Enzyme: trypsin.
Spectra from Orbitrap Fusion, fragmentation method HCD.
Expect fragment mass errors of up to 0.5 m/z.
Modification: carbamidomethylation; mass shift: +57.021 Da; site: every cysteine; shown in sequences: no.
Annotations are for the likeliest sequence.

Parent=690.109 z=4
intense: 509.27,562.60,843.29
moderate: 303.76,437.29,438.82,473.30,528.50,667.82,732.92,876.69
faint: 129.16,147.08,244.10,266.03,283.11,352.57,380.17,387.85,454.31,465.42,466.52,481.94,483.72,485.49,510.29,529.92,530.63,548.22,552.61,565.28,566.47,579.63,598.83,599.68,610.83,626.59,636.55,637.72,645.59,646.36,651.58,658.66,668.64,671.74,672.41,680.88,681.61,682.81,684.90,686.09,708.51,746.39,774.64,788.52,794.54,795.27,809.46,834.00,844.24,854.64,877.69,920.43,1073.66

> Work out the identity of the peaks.
y(1) at 147.08 | y(2) at 244.10 | y(7) at 708.51 | y(9) at 876.69 | y(9)++ at 438.82 | y(17)++ at 794.54 | y(18)++ at 843.29 | y(18)+++ at 562.60 | b(5) at 509.27 | b(6)++ at 303.76 | b(10)++ at 473.30 | b(11) at 1073.66 | y(1)-H2O at 129.16 | b(11)-H2O++ at 528.50 | b(5) isotope at 510.29 | y(9) isotope at 877.69

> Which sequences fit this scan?
HQTAAPPANGQPPATDGQAAPAPKPAAPK
Reliability: 99%

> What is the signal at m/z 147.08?
The annotation at m/z 147.08 is y(1), which stands for the last residue (K), charge 1+.